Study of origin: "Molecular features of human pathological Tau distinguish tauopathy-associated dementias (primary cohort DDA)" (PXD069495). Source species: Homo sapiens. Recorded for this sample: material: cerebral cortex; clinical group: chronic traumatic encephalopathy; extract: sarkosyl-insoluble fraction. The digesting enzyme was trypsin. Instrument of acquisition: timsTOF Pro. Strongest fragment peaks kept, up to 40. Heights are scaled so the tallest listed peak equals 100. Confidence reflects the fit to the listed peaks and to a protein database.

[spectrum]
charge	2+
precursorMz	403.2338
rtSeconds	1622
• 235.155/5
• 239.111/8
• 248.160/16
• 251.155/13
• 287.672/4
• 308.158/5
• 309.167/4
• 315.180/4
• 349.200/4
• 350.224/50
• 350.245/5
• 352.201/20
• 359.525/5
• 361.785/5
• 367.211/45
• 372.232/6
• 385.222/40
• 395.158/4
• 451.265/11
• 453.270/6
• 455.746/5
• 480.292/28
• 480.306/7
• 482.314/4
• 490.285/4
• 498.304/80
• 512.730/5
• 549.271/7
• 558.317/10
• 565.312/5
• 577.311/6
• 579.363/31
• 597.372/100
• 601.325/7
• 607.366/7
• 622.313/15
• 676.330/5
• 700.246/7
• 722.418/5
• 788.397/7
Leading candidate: [Gln->pyro-Glu]-QPVIHTK
Match confidence: 98%
PTMs: cyclisation to pyroglutamate on the N-terminus | Mass error: +4.5 ppm | Intensity explained: 62% | Backbone bonds with an ion: 4 of 6 | Protein: Very low-density lipoprotein receptor (VLDLR, P98155) | Location: 232-238
Identified fragments:
597.372: y5
498.304: y4
367.211: y3-H2O
385.222: y3
579.363: y5-H2O
480.292: y4-H2O
352.201: int IHT
248.160: y2
451.265: int VIHT
308.158: b3